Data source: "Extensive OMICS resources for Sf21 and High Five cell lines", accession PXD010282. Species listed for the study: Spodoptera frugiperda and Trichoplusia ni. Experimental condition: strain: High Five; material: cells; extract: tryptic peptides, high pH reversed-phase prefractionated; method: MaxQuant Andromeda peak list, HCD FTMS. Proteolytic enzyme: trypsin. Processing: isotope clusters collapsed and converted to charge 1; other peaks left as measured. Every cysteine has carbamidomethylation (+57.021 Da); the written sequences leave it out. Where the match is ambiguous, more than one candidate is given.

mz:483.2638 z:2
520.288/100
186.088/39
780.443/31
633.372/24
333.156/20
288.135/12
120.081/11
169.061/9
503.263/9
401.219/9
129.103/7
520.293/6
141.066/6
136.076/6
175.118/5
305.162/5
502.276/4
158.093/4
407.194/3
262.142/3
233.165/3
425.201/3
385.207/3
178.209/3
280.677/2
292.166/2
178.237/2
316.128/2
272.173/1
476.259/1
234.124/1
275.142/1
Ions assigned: 120.081: F immonium, 158.093: a2, 169.061: b2-NH3, 175.118: y1, 186.088: b2, 305.162: a3, 316.128: b3-NH3, 333.156: b3, 502.276: y4-H2O, 503.263: y4-NH3, 520.288: y4, 633.372: y5, 780.443: y6
Matches:
#1 ANFLPTFR 99%
PTMs: none; Chemical formula: C46H68N12O11; Share of listed intensity explained: 78%; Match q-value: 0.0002; From protein: Protein transport protein Sec31A isoform X1 (LOC113497802, A0A7E5VYH3); Residues: 470-477; Species: Trichoplusia ni; Precursor neutral mass: 964.513 Da